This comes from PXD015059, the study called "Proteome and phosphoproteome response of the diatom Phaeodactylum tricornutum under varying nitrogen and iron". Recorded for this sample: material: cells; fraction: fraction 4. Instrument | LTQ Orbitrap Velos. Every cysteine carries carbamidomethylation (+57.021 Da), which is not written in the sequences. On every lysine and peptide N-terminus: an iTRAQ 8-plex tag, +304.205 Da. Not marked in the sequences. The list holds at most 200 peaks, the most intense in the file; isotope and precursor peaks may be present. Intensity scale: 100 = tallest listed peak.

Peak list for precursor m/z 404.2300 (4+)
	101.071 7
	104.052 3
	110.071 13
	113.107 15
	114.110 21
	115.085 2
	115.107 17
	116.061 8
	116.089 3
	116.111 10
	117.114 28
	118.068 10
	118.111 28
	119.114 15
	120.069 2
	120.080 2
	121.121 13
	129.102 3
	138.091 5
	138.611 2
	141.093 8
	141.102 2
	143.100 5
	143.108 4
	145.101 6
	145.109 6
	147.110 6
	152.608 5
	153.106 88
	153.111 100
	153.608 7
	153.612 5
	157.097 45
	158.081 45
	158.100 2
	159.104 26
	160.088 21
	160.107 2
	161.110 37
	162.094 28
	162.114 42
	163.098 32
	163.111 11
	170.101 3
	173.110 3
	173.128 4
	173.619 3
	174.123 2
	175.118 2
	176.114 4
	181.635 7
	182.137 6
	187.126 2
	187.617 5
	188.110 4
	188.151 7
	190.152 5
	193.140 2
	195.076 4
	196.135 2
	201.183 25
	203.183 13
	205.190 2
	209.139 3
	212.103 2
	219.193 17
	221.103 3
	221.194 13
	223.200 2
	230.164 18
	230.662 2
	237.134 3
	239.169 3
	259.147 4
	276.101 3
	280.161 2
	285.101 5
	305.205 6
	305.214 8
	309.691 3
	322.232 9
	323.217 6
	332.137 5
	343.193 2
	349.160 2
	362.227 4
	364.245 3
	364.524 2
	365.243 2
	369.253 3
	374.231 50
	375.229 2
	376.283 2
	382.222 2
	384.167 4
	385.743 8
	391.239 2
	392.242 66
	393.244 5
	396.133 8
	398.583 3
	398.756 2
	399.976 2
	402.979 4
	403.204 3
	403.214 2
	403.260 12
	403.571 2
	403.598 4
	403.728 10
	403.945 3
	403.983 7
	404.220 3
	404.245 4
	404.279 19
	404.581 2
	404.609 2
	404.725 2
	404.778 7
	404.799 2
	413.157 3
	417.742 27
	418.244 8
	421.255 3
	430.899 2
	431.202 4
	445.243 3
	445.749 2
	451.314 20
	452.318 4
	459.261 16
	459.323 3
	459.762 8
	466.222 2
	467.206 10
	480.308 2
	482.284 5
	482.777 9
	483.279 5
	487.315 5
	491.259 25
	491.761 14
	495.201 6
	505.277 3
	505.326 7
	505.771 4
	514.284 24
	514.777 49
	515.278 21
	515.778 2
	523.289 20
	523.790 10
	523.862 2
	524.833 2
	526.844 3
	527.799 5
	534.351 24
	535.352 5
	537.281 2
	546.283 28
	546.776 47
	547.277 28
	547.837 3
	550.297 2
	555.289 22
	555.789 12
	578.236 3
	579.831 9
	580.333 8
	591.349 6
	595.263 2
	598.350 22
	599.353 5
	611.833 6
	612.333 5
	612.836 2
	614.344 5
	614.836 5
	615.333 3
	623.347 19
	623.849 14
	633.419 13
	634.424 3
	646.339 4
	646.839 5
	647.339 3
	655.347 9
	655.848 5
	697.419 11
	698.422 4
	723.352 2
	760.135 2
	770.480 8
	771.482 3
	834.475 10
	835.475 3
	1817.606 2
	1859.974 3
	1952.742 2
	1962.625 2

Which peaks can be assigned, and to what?
y1 +K = 451.314, y2 +M(ox) = 598.350, y3 +V = 697.419, y4 +H = 834.475, y4²⁺ = 417.742, y5²⁺ +M(ox) = 491.259, y6²⁺ +Q = 555.289, y7²⁺ +I = 611.833, b1 +S = 392.242, b2 +I = 505.326, y2-CH4SO = 534.351, y2-H2O = 580.333, y3-CH4SO = 633.419, y4-CH4SO = 770.480, y4-CH4SO²⁺ = 385.743, y5-CH4SO²⁺ = 459.261, y6-CH4SO²⁺ = 523.289, y6-NH3²⁺ = 546.776, y7-CH4SO²⁺ = 579.831, b2-H2O = 487.315, a1 = 364.245, int(M(ox)HV) = 384.167, int(QM(ox)H) = 413.157, Q immonium = 101.071, M immonium = 104.052, H immonium = 110.071, whole tag = 305.214, reporter ion = 113.107, reporter ion = 114.110, reporter ion = 115.107, reporter ion = 116.111, reporter ion = 117.114, reporter ion = 118.111, reporter ion = 119.114, reporter ion = 121.121, b1+i = 393.244, y4²⁺+i = 418.244, y1+i = 452.318, y5-CH4SO²⁺+i = 459.762, y5²⁺+i = 491.761, y6-CH4SO²⁺+i = 523.790, y2-CH4SO+i = 535.352, y6-NH3²⁺+i = 547.277, y6²⁺+i = 555.789, y2+i = 599.353, y7²⁺+i = 612.333, y7²⁺+2i = 612.836, y3-CH4SO+i = 634.424, y3+i = 698.422, y4-CH4SO+i = 771.482, y4+i = 835.475

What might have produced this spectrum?
* SIQM(ox)HVM(ox)K (99%)

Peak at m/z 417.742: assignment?
Assignment for m/z 417.742: y4²⁺, i.e. the last 4 residues (HVMK), charge 2+.

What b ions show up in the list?
b1 and b2.

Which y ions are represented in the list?
y1, y2, y3, y4, y5, y6 and y7.

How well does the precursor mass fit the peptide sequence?
m/z calculated: 404.2295. Resulting error: +1.1 ppm.